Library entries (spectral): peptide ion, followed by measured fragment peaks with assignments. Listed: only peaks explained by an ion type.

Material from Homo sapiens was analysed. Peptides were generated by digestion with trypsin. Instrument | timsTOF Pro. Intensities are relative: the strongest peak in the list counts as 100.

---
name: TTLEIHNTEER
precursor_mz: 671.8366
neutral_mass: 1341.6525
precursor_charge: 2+
ions:
  298.177: 7  # b3-H2O
  304.163: 13  # y2
  316.188: 8  # b3
  393.181: 10  # y6(2+)
  417.236: 5  # a4
  427.223: 5  # b4-H2O
  445.229: 38  # b4
  449.726: 12  # y7(2+)
  457.268: 8  # int TLEI
  514.245: 13  # y8(2+)
  540.298: 6  # b5-H2O
  558.309: 6  # b5
  570.787: 18  # y9(2+)
  621.310: 9  # y10(2+)
  648.296: 42  # y5
  662.829: 11  # precursor-H2O(2+)
  663.322: 11  # precursor-NH3(2+)
  785.356: 100  # y6
  881.411: 4  # y7-NH3
  898.437: 58  # y7
  1009.480: 4  # y8-H2O
  1027.480: 38  # y8
  1140.555: 8  # y9
Match probability: 99%